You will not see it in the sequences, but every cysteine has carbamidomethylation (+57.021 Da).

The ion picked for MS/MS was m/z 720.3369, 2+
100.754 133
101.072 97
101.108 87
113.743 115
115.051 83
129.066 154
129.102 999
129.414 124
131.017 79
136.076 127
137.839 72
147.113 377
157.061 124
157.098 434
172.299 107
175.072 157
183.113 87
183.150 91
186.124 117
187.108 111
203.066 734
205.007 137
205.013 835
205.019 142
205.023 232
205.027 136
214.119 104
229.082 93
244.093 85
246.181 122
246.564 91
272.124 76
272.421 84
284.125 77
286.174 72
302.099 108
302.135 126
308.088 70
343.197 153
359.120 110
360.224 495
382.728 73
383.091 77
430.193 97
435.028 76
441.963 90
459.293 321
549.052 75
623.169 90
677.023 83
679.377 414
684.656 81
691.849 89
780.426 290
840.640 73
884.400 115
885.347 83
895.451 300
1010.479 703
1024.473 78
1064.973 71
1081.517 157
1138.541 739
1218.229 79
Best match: SDVGADDTGYVNVK (confidence 99%)
Mods: none | Error: +1.1 ppm | Explained intensity: 65%
Ions assigned: y1-H2O (129.102) | y11 (1138.541) | b2 (203.066) | y9 (1010.479) | y3 (360.224) | internal VG (157.098) | y6 (679.377) | y1 (147.113) | y4 (459.293) | y8 (895.451) | y7 (780.426) | y10 (1081.517) | a2 (175.072) | internal GA (129.066) | y3-NH3 (343.197) | imm Y (136.076) | b3 (302.135) | y2 (246.181) | internal VN-CO (186.124) | internal GADD (359.120) | internal ADD (302.099) | internal VN (214.119) | internal GA-CO (101.072) | b5 (430.193) | imm K (101.108) | internal GAD (244.093) | b3-H2O (284.125) | internal DVG (272.124)

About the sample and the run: Proteolysis was carried out with trypsin. Spectra from Q Exactive.